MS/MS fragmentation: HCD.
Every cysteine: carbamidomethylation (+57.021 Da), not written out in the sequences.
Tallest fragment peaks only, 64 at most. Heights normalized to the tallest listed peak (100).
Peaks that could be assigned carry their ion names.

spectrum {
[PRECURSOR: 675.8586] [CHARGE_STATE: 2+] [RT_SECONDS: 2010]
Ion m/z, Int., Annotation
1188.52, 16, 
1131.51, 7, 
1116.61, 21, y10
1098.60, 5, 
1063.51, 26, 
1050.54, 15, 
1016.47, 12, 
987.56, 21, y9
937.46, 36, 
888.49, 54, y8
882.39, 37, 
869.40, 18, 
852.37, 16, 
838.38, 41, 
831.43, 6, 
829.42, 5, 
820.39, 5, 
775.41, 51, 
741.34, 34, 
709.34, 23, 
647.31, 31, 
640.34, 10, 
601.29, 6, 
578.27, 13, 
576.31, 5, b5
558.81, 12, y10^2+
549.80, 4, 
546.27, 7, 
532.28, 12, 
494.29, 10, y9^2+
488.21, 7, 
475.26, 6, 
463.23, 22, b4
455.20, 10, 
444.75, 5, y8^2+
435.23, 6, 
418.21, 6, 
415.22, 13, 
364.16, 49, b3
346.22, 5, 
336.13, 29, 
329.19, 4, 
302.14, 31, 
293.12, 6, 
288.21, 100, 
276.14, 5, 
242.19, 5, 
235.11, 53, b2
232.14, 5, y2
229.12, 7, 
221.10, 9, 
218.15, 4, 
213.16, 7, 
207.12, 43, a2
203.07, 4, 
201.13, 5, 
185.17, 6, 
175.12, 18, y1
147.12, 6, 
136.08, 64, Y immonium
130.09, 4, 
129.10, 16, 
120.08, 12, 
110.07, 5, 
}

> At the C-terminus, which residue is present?
It is arginine (R).

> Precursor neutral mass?
1349.703 Da, found by subtracting 1.00728 from the m/z and multiplying the difference by 2.

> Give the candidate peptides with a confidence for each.
YAQ[Deamidated]VIKMLGNGR (confidence 90%)

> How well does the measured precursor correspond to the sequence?
That is an error of -7.3 ppm, since the calculated m/z is 675.8636.

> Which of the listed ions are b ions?
b2, b3, b4 and b5.

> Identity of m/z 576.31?
Peak at m/z 576.31, assigned b5: the first 5 residues (YAQVI), charge 1+.